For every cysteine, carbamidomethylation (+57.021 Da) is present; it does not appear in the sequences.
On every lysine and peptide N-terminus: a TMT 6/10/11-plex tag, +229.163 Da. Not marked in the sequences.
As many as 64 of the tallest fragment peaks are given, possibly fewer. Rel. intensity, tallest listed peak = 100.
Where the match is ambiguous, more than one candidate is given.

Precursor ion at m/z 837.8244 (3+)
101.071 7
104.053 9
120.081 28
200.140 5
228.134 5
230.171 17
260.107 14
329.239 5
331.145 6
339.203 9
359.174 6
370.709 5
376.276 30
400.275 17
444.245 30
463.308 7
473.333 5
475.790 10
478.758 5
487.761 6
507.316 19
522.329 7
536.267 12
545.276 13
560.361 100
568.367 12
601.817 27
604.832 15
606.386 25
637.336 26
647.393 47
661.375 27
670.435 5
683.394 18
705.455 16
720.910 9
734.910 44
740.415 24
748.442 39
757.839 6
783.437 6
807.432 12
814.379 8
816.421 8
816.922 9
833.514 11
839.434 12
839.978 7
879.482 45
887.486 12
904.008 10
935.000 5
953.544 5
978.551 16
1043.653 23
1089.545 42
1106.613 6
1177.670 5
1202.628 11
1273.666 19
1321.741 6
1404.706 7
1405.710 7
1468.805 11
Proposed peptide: TFKDEELFPLQVVMK
Certainty: 99%
Also possible: -
Formula: C109[13C]12H194N21[15N]3O30S; Monoisotopic mass: 2510.4427 Da; Intensity explained: 33%; Bond coverage: 10 of 14; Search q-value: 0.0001; From protein: WASH complex subunit 4 (Washc4, A0ABK0LHS6); Protein's organism: Rattus norvegicus; Order taken from the database: T1-D4
Fragment assignments:
imm. Q: 101.071
imm. M: 104.053
imm. F: 120.081
whole tag: 230.171
internal PLQ: 339.203
y1: 376.276
b4^2: 475.790
y2: 507.316
y7^2: 522.329
b6^2: 604.832
y3: 606.386
b7^2: 661.375
y4: 705.455
b8^2: 734.910
b9^2: 783.437
y5: 833.514
b10^2: 839.978
b11^2: 904.008
b12^2: 953.544
y7: 1043.653
b7: 1321.741
b8: 1468.805

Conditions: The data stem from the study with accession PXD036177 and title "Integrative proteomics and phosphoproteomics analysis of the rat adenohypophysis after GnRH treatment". The origin of the sample is Rattus norvegicus. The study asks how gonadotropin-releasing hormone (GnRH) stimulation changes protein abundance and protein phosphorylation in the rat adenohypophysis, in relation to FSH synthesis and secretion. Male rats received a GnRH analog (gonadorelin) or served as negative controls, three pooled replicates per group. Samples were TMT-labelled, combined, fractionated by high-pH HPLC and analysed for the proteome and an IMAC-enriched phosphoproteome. The sample: material: adenohypophysis; multiplexed conditions: negative control and GnRH (gonadorelin) treated. The proteins had been digested by trypsin. The instrument in this experiment was Q Exactive HF; ions were fragmented by HCD.